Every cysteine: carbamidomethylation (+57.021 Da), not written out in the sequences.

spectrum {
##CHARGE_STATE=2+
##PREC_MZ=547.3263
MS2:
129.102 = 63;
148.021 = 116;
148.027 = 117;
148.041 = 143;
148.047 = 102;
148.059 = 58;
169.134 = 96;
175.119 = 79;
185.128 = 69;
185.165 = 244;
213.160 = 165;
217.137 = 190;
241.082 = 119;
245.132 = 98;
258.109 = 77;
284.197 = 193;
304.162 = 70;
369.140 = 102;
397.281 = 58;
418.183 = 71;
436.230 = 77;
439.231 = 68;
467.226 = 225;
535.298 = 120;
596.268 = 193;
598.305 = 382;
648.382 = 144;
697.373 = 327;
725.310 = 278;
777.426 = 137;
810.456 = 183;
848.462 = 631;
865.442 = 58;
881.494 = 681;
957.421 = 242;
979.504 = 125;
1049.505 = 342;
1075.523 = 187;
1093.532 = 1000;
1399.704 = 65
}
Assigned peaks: {"185.165": "a(2)", "213.160": "b(2)", "284.197": "b(3)", "397.281": "b(4)", "598.305": "y(7)", "697.373": "y(8)", "810.456": "y(9)", "881.494": "y(10)"}
Candidate sequences:
1. IVALVGQSGGGK[+8.0142]	fairly confident, 85%
Mods: a heavy SILAC label on K12 | Formula: C41[13C]6H84N12[15N]2O15 | Precursor error: -0.2 ppm | Intensity explained: 29% | Bond coverage: 4 of 11 | Protein match: Mitochondrial potassium channel ATP-binding subunit (ABCB8, Q9NUT2) | Position in protein: 502-513 | Stretches of unproven order: I1-V2, G6-K12

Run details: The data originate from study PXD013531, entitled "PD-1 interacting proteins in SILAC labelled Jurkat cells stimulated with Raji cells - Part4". The material is from Homo sapiens. Conditions of this sample: strain: Jurkat T cells with heavy-labelled Raji B cells; material: PD-1-OST affinity-purified complexes from cell lysate; extract: Strep-Tactin affinity purification. The sample was digested using trypsin. The instrument was Orbitrap Fusion Lumos. The software merged each recognised isotope cluster into one peak at charge 1.